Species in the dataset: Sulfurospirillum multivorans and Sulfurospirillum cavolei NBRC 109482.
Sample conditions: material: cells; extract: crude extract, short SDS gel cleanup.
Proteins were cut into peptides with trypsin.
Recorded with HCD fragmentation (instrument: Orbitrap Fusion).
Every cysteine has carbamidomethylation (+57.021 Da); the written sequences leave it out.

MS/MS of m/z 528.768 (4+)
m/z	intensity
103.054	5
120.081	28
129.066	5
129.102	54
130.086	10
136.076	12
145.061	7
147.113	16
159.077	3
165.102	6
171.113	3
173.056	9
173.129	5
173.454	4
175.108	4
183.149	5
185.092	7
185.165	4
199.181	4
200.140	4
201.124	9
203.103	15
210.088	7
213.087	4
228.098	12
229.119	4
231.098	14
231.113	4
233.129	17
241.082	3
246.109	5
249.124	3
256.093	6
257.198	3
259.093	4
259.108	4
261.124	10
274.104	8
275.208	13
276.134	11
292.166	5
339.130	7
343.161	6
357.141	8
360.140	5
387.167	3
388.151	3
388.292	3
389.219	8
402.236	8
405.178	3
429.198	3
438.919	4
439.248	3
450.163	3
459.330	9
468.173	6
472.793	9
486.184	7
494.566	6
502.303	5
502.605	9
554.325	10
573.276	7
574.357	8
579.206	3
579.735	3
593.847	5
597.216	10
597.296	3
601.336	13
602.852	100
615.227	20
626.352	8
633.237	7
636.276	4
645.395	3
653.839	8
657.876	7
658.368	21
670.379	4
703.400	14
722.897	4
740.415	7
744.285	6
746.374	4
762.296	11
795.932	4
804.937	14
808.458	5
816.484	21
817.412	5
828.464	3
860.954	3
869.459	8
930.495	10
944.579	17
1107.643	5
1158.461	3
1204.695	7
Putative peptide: DGTTEEFQPYKIEDAIKK, secure
Mods: none
Molecular formula: C94H146N22O33
Calculated mass: 2111.0423 Da
Intensity explained: 73%
Bond coverage: 15 of 17
Measured neutral mass: 2111.043 Da
Ions assigned: 147.113 is y1 | 275.208 is y2 | 388.292 is y3 | 459.330 is y4 | 574.357 is y5 | 703.400 is y6 | 816.484 is y7 | 944.579 is y8 | 472.793 is y8++ | 1107.643 is y9 | 554.325 is y9++ | 1204.695 is y10 | 602.852 is y10++ | 402.236 is y10+++ | 740.415 is y12++ | 804.937 is y13++ | 869.459 is y14++ | 173.056 is b2 | 274.104 is b3 | 633.237 is b6 | 129.102 is y1-H2O | 130.086 is y1-NH3 | 257.198 is y2-H2O | 593.847 is y10-H2O++ | 657.876 is y11-H2O++ | 658.368 is y11-NH3++ | 795.932 is y13-H2O++ | 256.093 is b3-H2O | 357.141 is b4-H2O | 486.184 is b5-H2O | 615.227 is b6-H2O | 762.296 is b7-H2O | 145.061 is a2 | 246.109 is a3 | 159.077 is GT internal | 175.108 is TT-CO internal | 185.092 is TT-H2O internal | 203.103 is TT internal | 213.087 is TE-H2O internal | 231.098 is TE internal | 233.129 is PY-CO internal | 241.082 is EE-H2O internal | 259.093 is EE internal | 261.124 is PY internal | 276.134 is FQ internal | 292.166 is YK internal | 360.140 is TEE internal | 387.167 is EFQ-H2O internal | 389.219 is PYK internal | 405.178 is EFQ internal | 429.198 is IEDA internal | 502.303 is PYKI internal | 746.374 is PYKIED internal | 120.081 is immonium F | 136.076 is immonium Y